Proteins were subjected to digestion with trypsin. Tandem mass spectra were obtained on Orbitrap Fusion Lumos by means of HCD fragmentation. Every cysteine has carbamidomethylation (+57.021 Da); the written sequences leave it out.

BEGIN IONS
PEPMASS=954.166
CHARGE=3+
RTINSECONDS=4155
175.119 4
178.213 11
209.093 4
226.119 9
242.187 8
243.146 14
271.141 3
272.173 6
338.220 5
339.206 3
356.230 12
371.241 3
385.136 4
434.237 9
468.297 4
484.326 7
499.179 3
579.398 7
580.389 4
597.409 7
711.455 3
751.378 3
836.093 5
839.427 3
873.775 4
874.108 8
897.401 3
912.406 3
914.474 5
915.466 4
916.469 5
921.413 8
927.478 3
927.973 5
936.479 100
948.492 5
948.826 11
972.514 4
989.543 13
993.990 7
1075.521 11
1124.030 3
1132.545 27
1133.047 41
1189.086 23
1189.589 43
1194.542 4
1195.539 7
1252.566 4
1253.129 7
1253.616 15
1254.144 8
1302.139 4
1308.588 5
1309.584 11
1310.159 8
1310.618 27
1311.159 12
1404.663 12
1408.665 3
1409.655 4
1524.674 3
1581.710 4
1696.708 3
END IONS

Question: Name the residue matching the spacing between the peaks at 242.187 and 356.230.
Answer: The gap amounts to 114.043; the matching residue is asparagine (N) at residue mass 114.043.

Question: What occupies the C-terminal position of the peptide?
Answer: Arginine [R].

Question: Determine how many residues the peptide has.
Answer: Residue count: 24.

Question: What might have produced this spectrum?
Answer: LKNKLNYDPTIRPICLPCTEGTTR (99%)

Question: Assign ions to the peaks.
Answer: y1+ at 175.119 | b2+ at 242.187 | internal KN at 243.146 | b3-H2O+ at 338.220 | b3-NH3+ at 339.206 | b3+ at 356.230 | internal KNK at 371.241 | y4+ at 434.237 | internal PTIR at 468.297 | b4+ at 484.326 | b5-H2O+ at 579.398 | b5-NH3+ at 580.389 | b5+ at 597.409 | b6+ at 711.455 | y22+++ at 873.775 | y22+++ 13C at 874.108 | y23+++ at 916.469 | y8+ at 921.413 | y16-H2O++ at 927.478 | y16-NH3++ at 927.973 | y16++ at 936.479 | precursor-NH3+++ at 948.492 | precursor-NH3+++ 13C at 948.826 | b8-NH3+ at 972.514 | b8+ at 989.543 | y17++ at 993.990 | y18++ at 1075.521 | y19-NH3++ at 1124.030 | y19++ at 1132.545 | y19++ 13C at 1133.047 | y20++ at 1189.086 | y20++ 13C at 1189.589 | y21++ at 1253.129 | y22++ at 1310.159 | y12+ at 1404.663
Probable second peptide in the scan: NPDGDVGGPWCYTTNPR [z=2] - y2+ at 272.173 | b5+ at 499.179 | y6+ at 751.378 | y9+ at 1194.542 | y11+ at 1308.588